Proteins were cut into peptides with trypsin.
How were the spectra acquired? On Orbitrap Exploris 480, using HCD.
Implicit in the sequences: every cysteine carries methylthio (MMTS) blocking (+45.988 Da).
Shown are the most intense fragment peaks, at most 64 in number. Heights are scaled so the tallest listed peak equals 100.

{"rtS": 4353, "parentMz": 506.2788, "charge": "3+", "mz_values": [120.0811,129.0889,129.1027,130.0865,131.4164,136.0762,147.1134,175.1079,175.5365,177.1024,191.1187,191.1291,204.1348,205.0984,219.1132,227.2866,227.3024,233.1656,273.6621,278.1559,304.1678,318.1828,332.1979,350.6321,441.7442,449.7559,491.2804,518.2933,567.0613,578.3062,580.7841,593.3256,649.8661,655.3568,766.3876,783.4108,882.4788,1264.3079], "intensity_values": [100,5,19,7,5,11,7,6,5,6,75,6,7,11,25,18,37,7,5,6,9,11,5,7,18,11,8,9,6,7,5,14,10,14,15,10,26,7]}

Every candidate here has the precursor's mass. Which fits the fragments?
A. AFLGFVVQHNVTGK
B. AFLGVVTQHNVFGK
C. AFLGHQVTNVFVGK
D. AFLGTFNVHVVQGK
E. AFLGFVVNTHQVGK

(A)
b and y ions matched to peaks: 12 for A, 6 for B, 6 for C, 6 for D and 10 for E.

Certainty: secure
Peak labels: {"147.11": "y1", "204.13": "y2", "518.29": "y5", "655.36": "y6", "783.41": "y7", "882.48": "y8", "441.74": "y8^2", "491.28": "y9^2", "593.33": "y11^2", "649.87": "y12^2", "219.11": "b2", "332.20": "b3", "129.10": "y1-H2O", "130.09": "y1-NH3", "766.39": "y7-NH3", "191.12": "a2", "177.10": "int(GF-CO)", "205.10": "int(GF)", "304.17": "int(GFV)", "318.18": "int(FLG)", "120.08": "F immonium"}